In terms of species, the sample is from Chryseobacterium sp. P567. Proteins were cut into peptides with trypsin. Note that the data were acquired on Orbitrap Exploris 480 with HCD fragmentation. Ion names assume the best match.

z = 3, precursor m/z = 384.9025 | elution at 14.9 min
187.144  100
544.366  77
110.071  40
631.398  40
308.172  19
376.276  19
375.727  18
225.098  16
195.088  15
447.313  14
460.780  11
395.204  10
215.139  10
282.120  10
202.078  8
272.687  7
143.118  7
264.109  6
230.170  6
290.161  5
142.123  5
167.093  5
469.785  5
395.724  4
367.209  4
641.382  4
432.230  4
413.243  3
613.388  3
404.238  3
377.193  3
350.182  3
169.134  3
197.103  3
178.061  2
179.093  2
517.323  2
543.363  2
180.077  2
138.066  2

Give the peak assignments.
- y_1, 376.276
- y_2, 447.313
- y_3, 544.366
- y_3^2, 272.687
- y_4, 631.398
- y_6^2, 413.243
- y_7^2, 469.785
- b_2, 215.139
- y_4-18, 613.388
- y_5-18^2, 375.727
- y_6-18^2, 404.238
- y_7-18^2, 460.780
- y_8-18^2, 517.323
- a_2, 187.144
- int. GH-28, 167.093
- int. GH, 195.088
- int. HS-28, 197.103
- int. HS, 225.098
- int. GHS-18, 264.109
- int. GHS, 282.120
- int. LGH, 308.172
- int. LGHS, 395.204
- imm H, 110.071
- tag ion, 230.170

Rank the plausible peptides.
{"TLLGHSPAK[TMT6plex]": "99%"}

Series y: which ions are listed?
y1, y2, y3, y4, y6 and y7.

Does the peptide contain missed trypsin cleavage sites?
It has none.